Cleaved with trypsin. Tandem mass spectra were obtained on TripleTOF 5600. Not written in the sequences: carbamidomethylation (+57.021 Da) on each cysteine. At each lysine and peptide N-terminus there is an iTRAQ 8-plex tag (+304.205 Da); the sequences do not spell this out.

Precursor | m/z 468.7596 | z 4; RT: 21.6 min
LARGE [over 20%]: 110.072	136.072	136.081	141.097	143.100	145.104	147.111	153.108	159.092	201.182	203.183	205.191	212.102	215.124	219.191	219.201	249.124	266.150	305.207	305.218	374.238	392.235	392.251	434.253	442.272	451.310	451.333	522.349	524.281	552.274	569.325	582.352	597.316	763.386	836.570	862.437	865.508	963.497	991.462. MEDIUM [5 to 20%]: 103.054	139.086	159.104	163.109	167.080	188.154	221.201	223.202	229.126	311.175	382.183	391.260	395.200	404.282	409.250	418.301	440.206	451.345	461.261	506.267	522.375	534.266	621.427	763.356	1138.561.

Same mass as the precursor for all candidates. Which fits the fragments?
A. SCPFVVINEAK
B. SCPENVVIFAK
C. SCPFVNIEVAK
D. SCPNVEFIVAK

The answer is D, SCPNVEFIVAK. Matched b and y ions per candidate: 4 for A, 5 for B, 5 for C and 9 for D.

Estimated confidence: very high
What each peak is: 392.251 -> b1; 451.310 -> y1; 522.349 -> y2; 524.281 -> a2; 534.266 -> b2-18; 552.274 -> b2; 621.427 -> y3; 763.386 -> b4; 862.437 -> b5; 991.462 -> b6; 1138.561 -> b7